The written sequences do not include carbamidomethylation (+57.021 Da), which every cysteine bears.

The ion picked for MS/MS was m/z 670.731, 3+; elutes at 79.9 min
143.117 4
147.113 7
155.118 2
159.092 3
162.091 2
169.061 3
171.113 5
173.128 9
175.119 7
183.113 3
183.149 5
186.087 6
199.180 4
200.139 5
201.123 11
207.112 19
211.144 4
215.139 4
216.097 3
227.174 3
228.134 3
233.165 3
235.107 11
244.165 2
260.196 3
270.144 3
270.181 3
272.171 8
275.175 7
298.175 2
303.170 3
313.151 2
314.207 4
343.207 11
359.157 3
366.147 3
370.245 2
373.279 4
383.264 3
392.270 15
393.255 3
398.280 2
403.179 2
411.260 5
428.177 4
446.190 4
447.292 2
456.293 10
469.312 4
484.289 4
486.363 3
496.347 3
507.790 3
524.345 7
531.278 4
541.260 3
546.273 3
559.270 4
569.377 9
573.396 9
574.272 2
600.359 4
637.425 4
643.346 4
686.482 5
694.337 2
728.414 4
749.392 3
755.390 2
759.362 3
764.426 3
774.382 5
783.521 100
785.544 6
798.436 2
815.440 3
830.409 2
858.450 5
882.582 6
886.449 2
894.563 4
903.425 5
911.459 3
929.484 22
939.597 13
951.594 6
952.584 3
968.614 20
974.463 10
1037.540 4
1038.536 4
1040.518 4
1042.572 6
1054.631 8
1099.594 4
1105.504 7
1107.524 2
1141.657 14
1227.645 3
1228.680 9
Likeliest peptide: AKVAVMGASGGIGQPLSLLLK
Estimated probability: 99%
Modified residues: none | Calculated mass: 2009.1707 Da | Bonds covered: 16 of 20 | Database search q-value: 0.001 | Protein match: Malate dehydrogenase (A0A7M7Q803) | Residues: 28-48 | Taxon: Nasonia vitripennis | Peptide ends: one end was not made by the enzyme | Stretches of unproven order: A1-K2, V3-A4, G7-A8
What each peak is: internal VA-28 143.117, y1 147.113, internal VA 171.113, internal LS-28 173.128, b2-17 183.113, internal PL-28 183.149, internal GQ 186.087, internal LL-28 199.180, b2 200.139, internal LS 201.123, internal PL 211.144, internal GAS 216.097, internal LL 227.174, internal GGI 228.134, y2 260.196, internal VAV 270.181, internal PLS 298.175, internal LSL 314.207, b4 370.245, y3 373.279, y7-18(2+) 383.264, y7(2+) 392.270, internal PLSL 411.260, y8-18(2+) 447.292, y8(2+) 456.293, b5 469.312, y4 486.363, internal PLSLL 524.345, y5 573.396, b6 600.359, internal PLSLLL 637.425, y6 686.482, b8 728.414, y7 783.521, b9 815.440, y8-17 894.563, b11 929.484, y9-17 951.594, y9 968.614, b12 1042.572, b13 1099.594, b14 1227.645

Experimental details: The sample was prepared from Nasonia vitripennis. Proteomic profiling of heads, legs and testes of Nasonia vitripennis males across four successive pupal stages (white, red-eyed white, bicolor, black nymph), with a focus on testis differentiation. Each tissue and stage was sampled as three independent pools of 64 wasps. Enzymatic digestion was performed using trypsin. For these measurements the instrument was Q Exactive HF.